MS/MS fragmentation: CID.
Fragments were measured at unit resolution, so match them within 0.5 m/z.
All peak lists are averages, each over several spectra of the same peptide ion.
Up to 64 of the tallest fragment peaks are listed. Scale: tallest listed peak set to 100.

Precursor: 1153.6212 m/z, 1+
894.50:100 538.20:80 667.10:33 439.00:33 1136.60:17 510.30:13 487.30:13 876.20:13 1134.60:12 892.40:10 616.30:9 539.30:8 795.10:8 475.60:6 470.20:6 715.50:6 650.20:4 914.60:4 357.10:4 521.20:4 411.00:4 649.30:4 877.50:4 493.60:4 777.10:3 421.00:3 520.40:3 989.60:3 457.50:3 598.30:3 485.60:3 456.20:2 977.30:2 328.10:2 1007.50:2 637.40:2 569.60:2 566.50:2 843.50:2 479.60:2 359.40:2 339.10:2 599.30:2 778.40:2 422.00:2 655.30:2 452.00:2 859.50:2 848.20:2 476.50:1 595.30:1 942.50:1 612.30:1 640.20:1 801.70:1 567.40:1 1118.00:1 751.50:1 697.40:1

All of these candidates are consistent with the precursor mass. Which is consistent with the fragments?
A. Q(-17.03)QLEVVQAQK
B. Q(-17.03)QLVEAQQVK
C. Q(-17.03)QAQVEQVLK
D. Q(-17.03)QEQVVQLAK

Q(-17.03)QAQVEQVLK (C).

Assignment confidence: 0.99
Assignments:
  439.00 b4
  487.30 y4
  510.30 a5
  538.20 b5
  539.30 b5 isotope
  616.30 y5
  667.10 b6
  876.20 b8-H2O
  894.50 b8
  1136.60 parent-NH3